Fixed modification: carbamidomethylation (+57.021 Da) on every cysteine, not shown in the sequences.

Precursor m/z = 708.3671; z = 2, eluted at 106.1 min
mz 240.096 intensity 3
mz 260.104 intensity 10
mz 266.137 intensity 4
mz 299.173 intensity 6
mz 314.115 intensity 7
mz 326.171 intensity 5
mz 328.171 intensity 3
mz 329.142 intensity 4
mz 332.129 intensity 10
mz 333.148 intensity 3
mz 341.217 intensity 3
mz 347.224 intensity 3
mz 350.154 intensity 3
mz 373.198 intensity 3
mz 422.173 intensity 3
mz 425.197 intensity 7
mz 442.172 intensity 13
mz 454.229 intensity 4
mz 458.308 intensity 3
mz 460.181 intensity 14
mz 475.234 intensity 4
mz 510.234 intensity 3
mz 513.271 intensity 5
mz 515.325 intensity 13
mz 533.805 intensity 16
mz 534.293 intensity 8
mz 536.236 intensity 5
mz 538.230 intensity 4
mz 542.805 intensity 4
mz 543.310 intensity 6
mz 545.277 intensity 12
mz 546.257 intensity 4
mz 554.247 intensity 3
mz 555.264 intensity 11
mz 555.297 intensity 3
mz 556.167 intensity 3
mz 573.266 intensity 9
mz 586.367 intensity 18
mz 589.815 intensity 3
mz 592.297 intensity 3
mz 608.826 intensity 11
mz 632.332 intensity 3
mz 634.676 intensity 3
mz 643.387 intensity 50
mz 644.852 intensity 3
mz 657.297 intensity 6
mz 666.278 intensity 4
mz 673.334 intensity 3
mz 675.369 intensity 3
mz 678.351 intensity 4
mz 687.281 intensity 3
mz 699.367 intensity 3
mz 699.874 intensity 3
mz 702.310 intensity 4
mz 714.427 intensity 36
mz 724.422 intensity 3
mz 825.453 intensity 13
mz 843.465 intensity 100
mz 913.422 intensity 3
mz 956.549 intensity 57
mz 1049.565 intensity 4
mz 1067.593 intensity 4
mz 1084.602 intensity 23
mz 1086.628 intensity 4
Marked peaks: 843.465 (y9) | 956.549 (y10) | 643.387 (y7) | 714.427 (y8) | 1084.602 (y11) | 586.367 (y6) | 533.805 (y11-H2O^2) | 460.181 (b4) | 515.325 (y5) | 825.453 (y9-H2O) | 442.172 (b4-H2O) | 545.277 (a5) | 555.264 (b5-H2O) | 332.129 (b3) | 260.104 (MQ internal) | 573.266 (b5) | 534.293 (y11-NH3^2) | 314.115 (b3-H2O) | 299.173 (AGVA internal) | 542.805 (y11^2) | 702.310 (b6) | 329.142 (EAGA internal) | 1067.593 (y11-NH3) | 458.308 (y4) | 341.217 (GVAI internal) | 699.874 (precursor-H2O^2+i) | 699.367 (precursor-H2O^2)
Interpretation: EAMQLEAGAGVAIR
Est. probability: 99%
Molecular formula: C59H102N18O20S; Mass error: -3.0 ppm; Cleavages seen: 8 of 13; Observed mass: 1414.720 Da; Order taken from the database: E1-M3, V11-R14

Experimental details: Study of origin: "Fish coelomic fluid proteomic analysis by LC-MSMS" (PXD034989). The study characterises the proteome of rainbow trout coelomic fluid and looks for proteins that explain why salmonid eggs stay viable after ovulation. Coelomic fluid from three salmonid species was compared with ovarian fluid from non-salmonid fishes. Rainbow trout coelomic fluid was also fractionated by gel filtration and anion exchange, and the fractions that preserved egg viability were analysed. Digestion enzyme: trypsin. The instrument was timsTOF Pro.